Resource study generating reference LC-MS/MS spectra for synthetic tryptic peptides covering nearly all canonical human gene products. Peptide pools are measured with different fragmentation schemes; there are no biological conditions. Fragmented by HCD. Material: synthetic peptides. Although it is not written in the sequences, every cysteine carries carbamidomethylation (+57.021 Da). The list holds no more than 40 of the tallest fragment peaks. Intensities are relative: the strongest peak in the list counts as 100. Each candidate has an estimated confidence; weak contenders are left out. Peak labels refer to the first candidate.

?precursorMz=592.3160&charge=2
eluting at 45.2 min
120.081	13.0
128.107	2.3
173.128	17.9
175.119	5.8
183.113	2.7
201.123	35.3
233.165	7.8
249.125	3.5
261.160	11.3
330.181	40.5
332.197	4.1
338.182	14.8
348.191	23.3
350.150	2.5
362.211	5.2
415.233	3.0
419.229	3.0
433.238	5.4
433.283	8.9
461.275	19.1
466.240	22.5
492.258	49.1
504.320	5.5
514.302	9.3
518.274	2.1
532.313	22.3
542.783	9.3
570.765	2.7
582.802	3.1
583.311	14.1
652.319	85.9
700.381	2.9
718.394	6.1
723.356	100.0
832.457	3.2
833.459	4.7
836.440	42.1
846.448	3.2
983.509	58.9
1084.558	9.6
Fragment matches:
175.12	y1 +R
338.18	y2 +Y
466.24	y3 +Q
652.32	y4 +W
723.36	y5 +A
836.44	y6 +L
983.51	y7 +F
492.26	y7(2+)
1084.56	y8 +T
542.78	y8(2+)
201.12	b2 +VT
348.19	b3 +F
461.28	b4 +L
532.31	b5 +A
718.39	b6 +W
846.45	b7 +Q
183.11	b2-H2O
330.18	b3-H2O
514.30	b5-H2O
700.38	b6-H2O
173.13	a2
433.28	a4
504.32	a5
583.31	p-H2O(2+)
233.17	int FL-CO
249.13	int TF
261.16	int FL
332.20	int FLA
518.27	int FLAW
120.08	Imm-F
Proposed sequence: VTFLAWQYR - 0.99
Modified residues: none
Molecular formula: C58H82N14O13
Precursor mass error: -1.0 ppm
Observed mass: 1182.617 Da